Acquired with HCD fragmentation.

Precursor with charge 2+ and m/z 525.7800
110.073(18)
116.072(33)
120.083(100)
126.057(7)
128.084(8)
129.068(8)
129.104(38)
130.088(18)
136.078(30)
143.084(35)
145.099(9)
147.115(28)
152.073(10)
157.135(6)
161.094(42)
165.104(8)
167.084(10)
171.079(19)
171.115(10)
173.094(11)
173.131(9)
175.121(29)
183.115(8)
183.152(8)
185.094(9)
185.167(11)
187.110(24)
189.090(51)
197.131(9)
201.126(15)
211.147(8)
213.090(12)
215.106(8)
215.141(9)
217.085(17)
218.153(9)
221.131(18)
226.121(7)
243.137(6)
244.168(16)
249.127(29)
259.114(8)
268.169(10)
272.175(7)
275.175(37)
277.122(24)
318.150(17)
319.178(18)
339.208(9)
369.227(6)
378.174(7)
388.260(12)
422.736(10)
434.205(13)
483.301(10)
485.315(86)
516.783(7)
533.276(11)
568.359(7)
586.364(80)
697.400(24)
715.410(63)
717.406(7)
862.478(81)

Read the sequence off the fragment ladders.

Taking the precursor at m/z 525.7800 with its charge of 2+, we get a neutral mass of 1049.545 Da.

Starting from water plus a proton (19.018), the y series reads from the C-terminus:
y1 147.115: +128.097 = K
y2 218.153: +71.038 = A
y3 275.175: +57.022 = G
y4 388.260: +113.085 = L/I
y5 485.315: +97.055 = P
y6 586.364: +101.049 = T
y7 715.410: +129.046 = E
y8 862.478: +147.068 = F
Last y ion to MH+: 188.07 = tentatively G + M, or S + T, order unknown

These singly charged ions give only part of the sequence: [188.07 Da]FETPLGAK. I and L are not distinguished.

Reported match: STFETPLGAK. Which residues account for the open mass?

188.07 = ST (calculated 188.080)
Calculated mass 1049.539 Da; observed 1049.545 Da.

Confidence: 99%
Fragment assignments:
147.12	y(1)
218.15	y(2)
275.18	y(3)
388.26	y(4)
485.32	y(5)
586.36	y(6)
715.41	y(7)
862.48	y(8)
189.09	b(2)
129.10	y(1)-H2O
130.09	y(1)-NH3
201.13	y(2)-NH3
568.36	y(6)-H2O
697.40	y(7)-H2O
422.74	y(8)-H2O^2+
171.08	b(2)-H2O
318.15	b(3)-H2O
161.09	a(2)
516.78	precursor-H2O^2+
129.07	internal GA
171.12	internal LG
183.15	internal PL-CO
211.15	internal PL
221.13	internal TF-CO
249.13	internal TF
268.17	internal PLG
277.12	internal FE
339.21	internal PLGA
378.17	internal TFE
120.08	F immonium